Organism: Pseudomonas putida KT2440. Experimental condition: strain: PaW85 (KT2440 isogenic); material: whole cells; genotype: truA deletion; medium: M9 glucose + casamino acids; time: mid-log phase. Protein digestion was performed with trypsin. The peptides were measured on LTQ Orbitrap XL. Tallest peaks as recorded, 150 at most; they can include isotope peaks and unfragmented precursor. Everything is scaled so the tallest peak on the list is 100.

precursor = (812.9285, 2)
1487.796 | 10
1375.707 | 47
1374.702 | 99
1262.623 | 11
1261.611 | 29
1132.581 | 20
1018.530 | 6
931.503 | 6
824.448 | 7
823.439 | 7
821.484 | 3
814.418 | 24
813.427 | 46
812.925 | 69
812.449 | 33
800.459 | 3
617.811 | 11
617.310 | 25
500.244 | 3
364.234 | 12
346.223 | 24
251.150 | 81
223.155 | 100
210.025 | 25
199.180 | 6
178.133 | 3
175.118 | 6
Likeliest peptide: HIIENSMLNGEVIR 99%
Calculated monoisotopic mass: 1623.8403 Da; Precursor error: +1.3 ppm; Intensity explained: 79%; Protein: 3-hydroxyacyl-CoA dehydrogenase type-2 (fadBA, Q88KS5); Residues: 232-245; Organism: Pseudomonas putida; Measured neutral mass: 1623.842 Da; Residues the ladder does not order: L8-I13
Annotation: 175.118 y1 | 223.155 a2 | 251.150 b2 | 346.223 b3-H2O | 364.234 b3 | 800.459 y7 | 812.925 prec^2 | 813.427 prec^2+i | 931.503 y8 | 1018.530 y9 | 1132.581 y10 | 1261.611 y11 | 1262.623 y11+i | 1374.702 y12 | 1375.707 y12+i | 1487.796 y13